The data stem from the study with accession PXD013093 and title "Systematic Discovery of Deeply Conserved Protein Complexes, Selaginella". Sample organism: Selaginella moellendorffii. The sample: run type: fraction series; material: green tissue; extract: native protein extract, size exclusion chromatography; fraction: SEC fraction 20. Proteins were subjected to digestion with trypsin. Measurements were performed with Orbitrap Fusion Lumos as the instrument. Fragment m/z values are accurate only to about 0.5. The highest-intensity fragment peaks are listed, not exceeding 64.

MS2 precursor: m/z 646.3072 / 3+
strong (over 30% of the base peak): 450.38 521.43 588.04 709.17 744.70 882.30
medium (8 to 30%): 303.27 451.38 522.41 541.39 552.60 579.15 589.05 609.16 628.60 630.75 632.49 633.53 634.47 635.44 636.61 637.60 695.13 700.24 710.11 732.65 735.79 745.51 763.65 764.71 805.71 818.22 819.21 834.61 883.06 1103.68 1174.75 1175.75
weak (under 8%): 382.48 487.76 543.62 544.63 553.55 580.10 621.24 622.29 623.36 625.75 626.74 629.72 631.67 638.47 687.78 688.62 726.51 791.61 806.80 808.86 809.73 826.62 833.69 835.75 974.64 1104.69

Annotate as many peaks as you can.
588.04 -> b11++, 744.70 -> b14++, 709.17 -> b13++, 882.30 -> b16++, 521.43 -> y4, 450.38 -> y3, 763.65 -> y6, 818.22 -> b15++, 552.60 -> b10++, 635.44 -> b12-H2O++, 522.41 -> y4 isotope, 1174.75 -> b11, 579.15 -> b11-H2O++, 834.61 -> y7, 632.49 -> y5-H2O, 764.71 -> y6 isotope, 700.24 -> b13-H2O++, 1175.75 -> b11 isotope, 1103.68 -> b10, 451.38 -> y3 isotope, 303.27 -> y2, 487.76 -> b9++, 974.64 -> b9, 1104.69 -> b10 isotope, 382.48 -> y6++, 835.75 -> y7 isotope

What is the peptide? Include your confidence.
* AEYHSVTDAEALEAFQR: very high, 99%

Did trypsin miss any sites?
No site was missed.

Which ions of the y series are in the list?
y2, y3, y4, y6 and y7.

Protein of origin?
Tryptophan synthase (SELMODRAFT_179455, D8SGA5), residues 385 to 401 (not unique: other genes encoding it, 1).